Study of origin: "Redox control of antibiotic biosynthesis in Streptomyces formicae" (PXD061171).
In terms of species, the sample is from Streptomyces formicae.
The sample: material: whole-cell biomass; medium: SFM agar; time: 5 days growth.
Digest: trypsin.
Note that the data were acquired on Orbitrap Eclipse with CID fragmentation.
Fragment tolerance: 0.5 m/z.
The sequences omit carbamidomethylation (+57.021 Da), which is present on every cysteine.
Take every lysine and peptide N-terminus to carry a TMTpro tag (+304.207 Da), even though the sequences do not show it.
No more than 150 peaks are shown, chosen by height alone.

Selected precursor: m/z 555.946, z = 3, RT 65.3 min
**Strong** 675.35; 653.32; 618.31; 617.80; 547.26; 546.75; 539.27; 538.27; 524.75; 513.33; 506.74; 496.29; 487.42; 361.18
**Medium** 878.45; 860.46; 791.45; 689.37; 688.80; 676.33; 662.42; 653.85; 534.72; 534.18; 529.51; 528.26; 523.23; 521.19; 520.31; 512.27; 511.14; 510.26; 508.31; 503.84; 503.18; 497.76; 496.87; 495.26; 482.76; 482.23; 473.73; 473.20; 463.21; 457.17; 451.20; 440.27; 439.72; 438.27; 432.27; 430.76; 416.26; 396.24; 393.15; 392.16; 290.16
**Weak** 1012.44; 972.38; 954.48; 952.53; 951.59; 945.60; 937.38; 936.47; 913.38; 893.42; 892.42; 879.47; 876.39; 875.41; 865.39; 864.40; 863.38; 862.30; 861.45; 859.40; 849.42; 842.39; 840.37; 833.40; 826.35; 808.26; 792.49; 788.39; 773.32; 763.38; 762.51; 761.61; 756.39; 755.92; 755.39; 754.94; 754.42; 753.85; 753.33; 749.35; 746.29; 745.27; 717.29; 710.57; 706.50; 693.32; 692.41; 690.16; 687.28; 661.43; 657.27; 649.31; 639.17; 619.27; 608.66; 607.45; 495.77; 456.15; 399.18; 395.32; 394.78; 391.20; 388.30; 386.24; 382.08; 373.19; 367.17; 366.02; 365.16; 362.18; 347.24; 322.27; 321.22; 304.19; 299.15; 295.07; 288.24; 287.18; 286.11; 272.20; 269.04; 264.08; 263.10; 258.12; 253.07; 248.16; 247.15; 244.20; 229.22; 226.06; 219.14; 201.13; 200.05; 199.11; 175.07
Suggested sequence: DELESLGDAAADR (0.99)
Modifications: only the fixed ones; Chemical formula: C62[13C]7H113N17[15N]2O28; Calculated mass: 1664.8178 Da; Share of listed intensity explained: 43%; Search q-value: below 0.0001; Protein match: DNA double-strand break repair Rad50 ATPase (KY5_6483, A0A291QIF9); Position in protein: 494-506; Taxon: Streptomyces formicae; Order taken from the database: D1-L3
Matched peaks:
175.07	y1
290.16	y2
361.18	y3
432.27	y4
503.18	y5
618.31	y6
675.35	y7
788.39	y8
394.78	y8^2+
875.41	y9
438.27	y9^2+
662.42	b3
791.45	b4
878.45	b5
439.72	b5^2+
496.29	b6^2+
524.75	b7^2+
617.80	b9^2+
653.32	b10^2+
688.80	b11^2+
657.27	y7-H2O
860.46	b5-H2O
487.42	b6-H2O^2+
362.18	y3 iso1
619.27	y6 iso1
676.33	y7 iso1
792.49	b4 iso1
861.45	b5-H2O iso1
876.39	y9 iso1
879.47	b5 iso1